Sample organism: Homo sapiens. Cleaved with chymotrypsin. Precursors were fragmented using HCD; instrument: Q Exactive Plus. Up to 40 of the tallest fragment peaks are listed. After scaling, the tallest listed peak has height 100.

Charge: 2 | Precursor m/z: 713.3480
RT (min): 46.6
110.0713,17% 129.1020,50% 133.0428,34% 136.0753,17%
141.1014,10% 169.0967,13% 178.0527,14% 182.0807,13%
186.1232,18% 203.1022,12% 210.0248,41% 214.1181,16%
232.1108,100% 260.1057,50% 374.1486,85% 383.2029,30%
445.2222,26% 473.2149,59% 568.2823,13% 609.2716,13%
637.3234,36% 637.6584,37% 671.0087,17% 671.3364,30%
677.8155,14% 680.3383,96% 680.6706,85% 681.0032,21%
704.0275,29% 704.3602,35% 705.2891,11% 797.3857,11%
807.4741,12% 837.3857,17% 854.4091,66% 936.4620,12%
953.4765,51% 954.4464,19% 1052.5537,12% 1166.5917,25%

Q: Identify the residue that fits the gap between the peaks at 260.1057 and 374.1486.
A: The spacing of 114.0429 matches asparagine (N), whose residue mass is 114.0429.

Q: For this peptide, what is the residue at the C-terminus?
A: Leucine or isoleucine, L/I.

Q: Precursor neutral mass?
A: The expression (m/z − 1.00728) × 2 evaluates to 1424.681 Da.

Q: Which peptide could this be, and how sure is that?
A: C[+57.0215]VNVVGTQNAHNL
Confidence in the match: confident

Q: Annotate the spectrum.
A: H immonium (110.0713), a1 (133.0428), VN-CO internal (186.1232), VN internal (214.1181), a2 (232.1108), b2 (260.1057), b3 (374.1486), y3 (383.2029), a4 (445.2222), b4 (473.2149), y5 (568.2823), y7 (797.3857), y8-NH3 (837.3857), y8 (854.4091), y9 (953.4765), b9-H2O (954.4464), y10 (1052.5537), y11 (1166.5917)

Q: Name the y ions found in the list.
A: y3, y5, y7, y8, y9, y10 and y11.

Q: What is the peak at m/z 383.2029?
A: The signal at m/z 383.2029 corresponds to y3, namely the last 3 residues (HNL), charge 1+.

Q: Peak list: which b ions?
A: b2, b3 and b4.